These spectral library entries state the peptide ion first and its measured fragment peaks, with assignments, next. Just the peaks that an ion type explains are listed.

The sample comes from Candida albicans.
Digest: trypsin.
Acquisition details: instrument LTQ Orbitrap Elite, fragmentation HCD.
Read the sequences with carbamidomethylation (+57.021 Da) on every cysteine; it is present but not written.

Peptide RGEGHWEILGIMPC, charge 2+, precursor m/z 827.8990
102.056[56](imm(E)) 104.054[57](imm(M)) 110.072[36](imm(H)) 133.044[23](imm(C(cam))) 159.093[77](imm(W)) 179.050[273](y1) 226.084[24](int GEG-H2O) 244.094[37](int GEG)
276.103[999](y2) 343.171[23](b3) 407.145[104](y3) 426.694[270](b7++) 483.237[162](b8++) 537.260[35](b5) 539.779[62](b9++) 568.290[317](b10++)
624.833[22](b11++) 681.341[41](b12-H2O++) 852.380[60](b7) 965.468[28](b8) 1135.576[105](b10) 1220.663[107](a11) 1248.659[102](b11) 1351.705[187](a12)
1379.697[160](b12)
How sure: firm, 99%

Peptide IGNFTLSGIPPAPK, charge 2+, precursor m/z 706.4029
120.082[355](imm(F)) 129.103[474](y1-H2O) 130.087[122](y1-NH3) 147.114[262](y1) 171.114[120](b2) 226.156[56](y2-H2O) 244.167[310](y2) 266.151[216](int PPA)
285.158[250](b3) 319.142[40](int GNF) 355.199[50](int SGIP) 412.258[138](y4) 432.228[45](b4) 505.281[37](a5) 509.312[999](y5) 515.260[56](b5-H2O)
533.274[38](b5) 679.420[88](y7) 766.454[200](y8) 879.537[138](y9) 980.583[131](y10) 1127.650[35](y11)
How sure: firm, 99%

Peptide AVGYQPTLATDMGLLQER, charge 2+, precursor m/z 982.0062
101.072[210](imm(Q)) 102.056[63](imm(E)) 136.077[457](imm(Y)) 143.119[209](a2) 171.114[300](b2) 175.120[186](y1) 228.135[297](b3) 304.164[69](y2)
349.152[177](int GYQ) 363.205[286](a4) 391.200[78](b4) 432.224[58](y3) 519.257[84](b5) 545.303[79](y4) 777.905[98](y14-H2O++) 846.458[242](y7)
961.489[77](y8) 1062.532[227](y9) 1133.566[315](y10) 1246.655[116](y11) 1444.756[999](y13) 1555.776[99](y14-NH3)
How sure: firm, 99%